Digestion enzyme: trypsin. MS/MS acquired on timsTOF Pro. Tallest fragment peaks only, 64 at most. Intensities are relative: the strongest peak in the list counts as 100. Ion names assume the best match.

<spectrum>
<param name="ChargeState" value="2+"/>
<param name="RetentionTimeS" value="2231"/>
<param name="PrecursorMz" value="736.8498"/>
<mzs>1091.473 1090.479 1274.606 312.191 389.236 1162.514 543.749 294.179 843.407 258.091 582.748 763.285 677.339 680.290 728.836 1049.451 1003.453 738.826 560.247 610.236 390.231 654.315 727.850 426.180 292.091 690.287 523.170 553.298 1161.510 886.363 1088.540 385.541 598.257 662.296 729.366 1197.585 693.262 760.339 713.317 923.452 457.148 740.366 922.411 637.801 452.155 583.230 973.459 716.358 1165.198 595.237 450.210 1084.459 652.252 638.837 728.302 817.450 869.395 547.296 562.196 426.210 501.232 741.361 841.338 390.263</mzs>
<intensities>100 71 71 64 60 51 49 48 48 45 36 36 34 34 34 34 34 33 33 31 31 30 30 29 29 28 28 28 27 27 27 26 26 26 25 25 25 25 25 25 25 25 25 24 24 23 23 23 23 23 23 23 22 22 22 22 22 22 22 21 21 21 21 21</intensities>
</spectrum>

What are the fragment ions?
| m/z | ion |
|---|---|
| 389.24 | y3 +LEK |
| 843.41 | y6 +QYY |
| 1003.45 | y7 +C(+57.02) |
| 1090.48 | y8 +S |
| 1161.51 | y9 +A |
| 1274.61 | y10 +L |
| 637.80 | y10(2+) |
| 312.19 | b3 +PTL |
| 1084.46 | b9 |
| 294.18 | b3-H2O |
| 727.85 | parent-H2O(2+) |
| 452.16 | int C(+57.02)QY |

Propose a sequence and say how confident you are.
PTLASC(+57.02)QYYLEK
Reliability: 0.99

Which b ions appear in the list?
b3 and b9.

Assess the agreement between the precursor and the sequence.
Theory gives m/z 736.8581; the error is then -11.3 ppm.

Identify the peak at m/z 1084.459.
mz=1084.459; ion=b9; description=the first 9 residues (PTLASCQYY), charge 1+

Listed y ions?
y3, y6, y7, y8, y9 and y10.